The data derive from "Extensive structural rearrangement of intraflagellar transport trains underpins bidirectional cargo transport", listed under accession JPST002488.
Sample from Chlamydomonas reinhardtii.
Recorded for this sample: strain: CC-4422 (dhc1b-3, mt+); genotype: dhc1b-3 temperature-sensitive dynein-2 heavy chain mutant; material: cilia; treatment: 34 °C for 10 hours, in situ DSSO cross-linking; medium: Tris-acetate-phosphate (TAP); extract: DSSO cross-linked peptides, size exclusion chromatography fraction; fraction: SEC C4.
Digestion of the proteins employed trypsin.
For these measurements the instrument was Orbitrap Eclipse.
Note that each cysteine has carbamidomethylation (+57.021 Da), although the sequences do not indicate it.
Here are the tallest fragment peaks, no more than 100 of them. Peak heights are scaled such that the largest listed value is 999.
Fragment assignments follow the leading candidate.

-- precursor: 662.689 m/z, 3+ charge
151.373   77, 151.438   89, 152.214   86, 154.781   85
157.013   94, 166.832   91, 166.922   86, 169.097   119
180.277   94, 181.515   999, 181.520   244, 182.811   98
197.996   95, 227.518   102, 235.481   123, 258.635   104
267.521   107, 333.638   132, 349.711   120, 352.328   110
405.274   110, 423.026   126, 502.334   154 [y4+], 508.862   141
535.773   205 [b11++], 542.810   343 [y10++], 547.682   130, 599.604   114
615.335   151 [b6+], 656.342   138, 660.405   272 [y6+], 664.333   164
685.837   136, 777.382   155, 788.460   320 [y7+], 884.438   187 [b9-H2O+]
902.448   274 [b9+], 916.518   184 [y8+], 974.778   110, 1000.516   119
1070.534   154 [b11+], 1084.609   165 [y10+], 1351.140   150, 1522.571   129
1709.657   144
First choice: AVHHGLEGTPAQQSALLTR
P(correct): 90%
Modified residues: none; Chemical formula: C85H140N28O27; Theoretical neutral mass: 1985.0443 Da; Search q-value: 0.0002; Protein match: Uncharacterized protein (CHLRE_10g447735v5, A0A2K3DAY4); Species: Chlamydomonas reinhardtii; Observed mass: 1985.045 Da; Order not fixed by the main ion series: A1-L6, E7-T9, P10-A11, S14-A15, L16-R19